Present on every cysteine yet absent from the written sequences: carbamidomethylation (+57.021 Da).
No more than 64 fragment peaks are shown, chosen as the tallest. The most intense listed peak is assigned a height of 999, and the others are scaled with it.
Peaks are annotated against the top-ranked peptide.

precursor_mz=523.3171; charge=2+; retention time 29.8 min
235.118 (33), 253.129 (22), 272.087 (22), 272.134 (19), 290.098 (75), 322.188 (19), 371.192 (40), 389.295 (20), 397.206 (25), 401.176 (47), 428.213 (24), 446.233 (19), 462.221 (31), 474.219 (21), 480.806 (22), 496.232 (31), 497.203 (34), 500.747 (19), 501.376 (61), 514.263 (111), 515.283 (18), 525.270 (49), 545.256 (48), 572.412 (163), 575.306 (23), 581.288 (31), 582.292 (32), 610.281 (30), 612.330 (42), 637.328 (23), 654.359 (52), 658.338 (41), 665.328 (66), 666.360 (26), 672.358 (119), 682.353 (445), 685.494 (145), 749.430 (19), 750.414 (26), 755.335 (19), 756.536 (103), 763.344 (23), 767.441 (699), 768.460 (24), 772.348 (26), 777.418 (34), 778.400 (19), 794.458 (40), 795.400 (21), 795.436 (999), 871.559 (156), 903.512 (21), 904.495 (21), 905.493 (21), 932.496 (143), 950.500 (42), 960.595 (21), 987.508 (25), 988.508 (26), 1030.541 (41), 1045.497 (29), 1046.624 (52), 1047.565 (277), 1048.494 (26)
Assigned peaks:
501.376  y4
572.412  y5 +A
685.494  y6 +L
756.536  y7 +A
871.559  y8 +D
290.098  b3 +SSD
474.219  b5 +AL
545.256  b6 +A
658.338  b7 +L
272.087  b3-H2O
Peptide: SSDALALIKK
Estimated confidence: 99%
Alternatives: n/a
PTMs: none | Molecular formula: C46H84N12O15 | Theoretical neutral mass: 1044.6179 Da | Share of listed intensity explained: 17% | Bond coverage: 6 of 9 | Precursor neutral mass: 1044.620 Da | Residues the ladder does not order: I8-K10

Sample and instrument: The sample under study is from Chryseobacterium nematophagum. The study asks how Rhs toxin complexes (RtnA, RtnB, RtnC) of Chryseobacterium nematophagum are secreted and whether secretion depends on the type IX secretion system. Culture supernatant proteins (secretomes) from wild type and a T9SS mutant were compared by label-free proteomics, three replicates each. Protease: trypsin. Run on timsTOF HT.